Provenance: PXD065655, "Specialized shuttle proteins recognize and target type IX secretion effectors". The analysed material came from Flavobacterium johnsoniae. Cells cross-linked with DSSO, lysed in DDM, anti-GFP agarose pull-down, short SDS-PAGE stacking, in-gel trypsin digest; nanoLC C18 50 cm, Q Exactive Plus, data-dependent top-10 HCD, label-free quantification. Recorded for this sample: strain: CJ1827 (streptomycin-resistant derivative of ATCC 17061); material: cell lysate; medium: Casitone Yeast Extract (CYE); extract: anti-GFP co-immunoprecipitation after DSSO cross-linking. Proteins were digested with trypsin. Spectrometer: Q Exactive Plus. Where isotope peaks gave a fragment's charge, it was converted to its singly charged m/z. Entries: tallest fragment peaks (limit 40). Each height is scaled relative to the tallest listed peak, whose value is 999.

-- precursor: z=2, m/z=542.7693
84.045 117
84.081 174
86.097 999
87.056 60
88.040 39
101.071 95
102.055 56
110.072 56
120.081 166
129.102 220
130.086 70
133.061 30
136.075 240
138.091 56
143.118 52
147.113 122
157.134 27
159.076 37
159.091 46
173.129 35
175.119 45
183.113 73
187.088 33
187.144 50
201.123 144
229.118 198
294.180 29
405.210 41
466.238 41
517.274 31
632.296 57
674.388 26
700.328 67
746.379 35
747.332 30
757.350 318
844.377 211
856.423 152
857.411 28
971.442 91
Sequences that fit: {"LDVGYDQFK": "confident"}
Monoisotopic mass: 1083.5237 Da | Share of listed intensity explained: 75% | Bond coverage: 6 of 8 | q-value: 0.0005 | Precursor neutral mass: 1083.524 Da | Order taken from the database: Y5-Q7
Ions assigned: 84.05 (imm. Q-NH3), 84.08 (imm. K-NH3), 86.10 (imm. L/I), 88.04 (imm. D), 101.07 (imm. Q), 120.08 (imm. F), 129.10 (y1-H2O), 130.09 (y1-NH3), 136.08 (imm. Y), 147.11 (y1), 201.12 (a2), 229.12 (b2), 294.18 (y2), 405.21 (y3-NH3), 700.33 (y5), 757.35 (y6), 856.42 (y7), 971.44 (y8)